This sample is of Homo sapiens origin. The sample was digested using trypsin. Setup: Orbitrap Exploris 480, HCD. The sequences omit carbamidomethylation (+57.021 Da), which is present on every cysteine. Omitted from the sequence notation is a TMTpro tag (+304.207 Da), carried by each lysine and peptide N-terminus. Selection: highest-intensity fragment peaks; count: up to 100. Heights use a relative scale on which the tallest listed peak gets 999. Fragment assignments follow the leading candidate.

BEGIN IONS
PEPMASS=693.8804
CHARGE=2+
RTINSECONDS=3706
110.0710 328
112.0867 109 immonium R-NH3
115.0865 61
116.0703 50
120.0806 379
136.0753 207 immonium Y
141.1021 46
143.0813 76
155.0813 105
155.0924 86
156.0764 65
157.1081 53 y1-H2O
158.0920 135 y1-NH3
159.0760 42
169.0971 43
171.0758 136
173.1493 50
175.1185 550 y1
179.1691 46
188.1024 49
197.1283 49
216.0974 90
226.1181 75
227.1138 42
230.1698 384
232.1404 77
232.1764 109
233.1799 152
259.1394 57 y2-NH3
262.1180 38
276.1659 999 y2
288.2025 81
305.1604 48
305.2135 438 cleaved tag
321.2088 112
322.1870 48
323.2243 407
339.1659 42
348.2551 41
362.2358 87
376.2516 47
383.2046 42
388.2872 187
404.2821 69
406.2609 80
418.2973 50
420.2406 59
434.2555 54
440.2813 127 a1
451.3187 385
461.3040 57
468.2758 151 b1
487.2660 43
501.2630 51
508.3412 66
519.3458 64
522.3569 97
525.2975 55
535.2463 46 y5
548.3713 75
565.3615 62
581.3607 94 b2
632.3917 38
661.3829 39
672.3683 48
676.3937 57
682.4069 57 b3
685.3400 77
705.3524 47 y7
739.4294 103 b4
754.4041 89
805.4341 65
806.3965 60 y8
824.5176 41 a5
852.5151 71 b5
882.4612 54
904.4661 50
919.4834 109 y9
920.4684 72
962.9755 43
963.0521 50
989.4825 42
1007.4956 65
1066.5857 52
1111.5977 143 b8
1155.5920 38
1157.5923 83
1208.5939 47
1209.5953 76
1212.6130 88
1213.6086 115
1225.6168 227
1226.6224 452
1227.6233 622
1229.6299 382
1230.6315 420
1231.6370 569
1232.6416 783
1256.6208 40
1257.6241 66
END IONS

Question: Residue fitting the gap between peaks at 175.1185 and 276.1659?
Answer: The observed gap, 101.0474, agrees with the residue mass of threonine (T), 101.0477.

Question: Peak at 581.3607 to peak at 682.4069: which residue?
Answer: The interval measures 101.0462 and matches threonine (T), residue mass 101.0477.

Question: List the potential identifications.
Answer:
* YLTGIGSDTR - 99%

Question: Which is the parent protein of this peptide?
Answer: Exostosin-1 (EXT1, Q16394), residues 271 to 280.

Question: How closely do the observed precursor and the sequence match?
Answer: Error -0.9 ppm vs. calculated m/z 693.8810.

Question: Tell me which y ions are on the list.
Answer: y1, y2, y5, y7, y8 and y9.

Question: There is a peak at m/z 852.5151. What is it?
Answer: m/z 852.5151 is assigned as b5, that is, the first 5 residues (YLTGI), charge 1+.